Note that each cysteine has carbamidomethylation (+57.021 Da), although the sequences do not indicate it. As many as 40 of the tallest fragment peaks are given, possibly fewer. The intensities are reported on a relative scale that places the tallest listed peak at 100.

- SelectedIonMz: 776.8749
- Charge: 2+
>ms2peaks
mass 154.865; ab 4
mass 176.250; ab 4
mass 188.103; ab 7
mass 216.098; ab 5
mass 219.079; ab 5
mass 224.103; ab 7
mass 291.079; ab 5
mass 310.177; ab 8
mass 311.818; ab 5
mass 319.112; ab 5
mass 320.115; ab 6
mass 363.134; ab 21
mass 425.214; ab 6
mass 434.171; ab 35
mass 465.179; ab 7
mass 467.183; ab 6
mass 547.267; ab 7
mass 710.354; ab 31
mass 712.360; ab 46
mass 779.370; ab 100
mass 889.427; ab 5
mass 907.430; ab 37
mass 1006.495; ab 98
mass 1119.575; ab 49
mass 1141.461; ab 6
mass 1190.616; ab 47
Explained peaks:
- 425.214: y3 +SYR
- 779.370: y7
- 907.430: y8 +Q
- 1006.495: y9 +V
- 1119.575: y10 +I
- 1190.616: y11 +A
- 216.098: b2 +NT
- 363.134: b3 +M[Oxidation]
- 434.171: b4 +A
- 188.103: a2
- 219.079: internal-M[Oxidation]A
Ranking:
* NTM[Oxidation]AIVQPGAESYR: confident, 99%
Mass error: +0.1 ppm
Explained intensity: 73%
Bond coverage: 7 of 13
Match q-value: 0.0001
Organism: Trichoplusia ni
Measured neutral mass: 1551.735 Da

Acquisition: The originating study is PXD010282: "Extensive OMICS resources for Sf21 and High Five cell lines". The study's record names Spodoptera frugiperda and Trichoplusia ni. Experimental condition: strain: High Five; material: cells; extract: tryptic peptides, high pH reversed-phase prefractionated; method: MaxQuant Andromeda peak list, HCD FTMS. The protein sample was treated with trypsin for digestion. These are deconvoluted peaks, so an ion of higher charge, the precursor included, can appear at its 1+ m/z.